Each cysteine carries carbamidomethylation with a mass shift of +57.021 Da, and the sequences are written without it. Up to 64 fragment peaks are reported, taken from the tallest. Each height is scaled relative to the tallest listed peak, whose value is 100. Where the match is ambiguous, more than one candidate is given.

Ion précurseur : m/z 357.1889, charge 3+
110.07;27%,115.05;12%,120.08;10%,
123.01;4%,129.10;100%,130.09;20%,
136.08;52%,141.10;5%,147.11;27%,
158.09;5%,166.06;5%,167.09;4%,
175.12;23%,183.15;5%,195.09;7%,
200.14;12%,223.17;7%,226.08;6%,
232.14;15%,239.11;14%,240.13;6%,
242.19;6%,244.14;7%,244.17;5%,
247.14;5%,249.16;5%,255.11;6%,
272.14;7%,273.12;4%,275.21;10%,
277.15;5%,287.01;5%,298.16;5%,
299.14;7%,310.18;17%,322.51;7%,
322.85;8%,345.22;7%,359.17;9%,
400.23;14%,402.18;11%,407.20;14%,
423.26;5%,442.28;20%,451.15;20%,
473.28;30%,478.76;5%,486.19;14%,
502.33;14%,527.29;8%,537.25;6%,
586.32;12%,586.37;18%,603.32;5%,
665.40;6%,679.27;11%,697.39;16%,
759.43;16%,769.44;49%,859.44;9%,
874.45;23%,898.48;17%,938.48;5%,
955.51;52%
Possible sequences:
- GGGEGRNPIGR | confident
Modified residues: none; Elemental formula: C42H72N18O15; Theoretical neutral mass: 1068.5425 Da; Backbone bonds with an ion: 7 of 10; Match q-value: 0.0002; Cleavage: one end was not made by the enzyme
Annotation:
- 115.05: b2
- 158.09: y1-NH3
- 175.12: y1
- 232.14: y2
- 345.22: y3
- 442.28: y4
- 769.44: y7
- 898.48: y8
- 938.48: y9-NH3
- 955.51: y9

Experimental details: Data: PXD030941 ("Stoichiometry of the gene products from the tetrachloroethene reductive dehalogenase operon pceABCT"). Peptides were produced with trypsin as the protease. The instrument in this experiment was Orbitrap Exploris 480.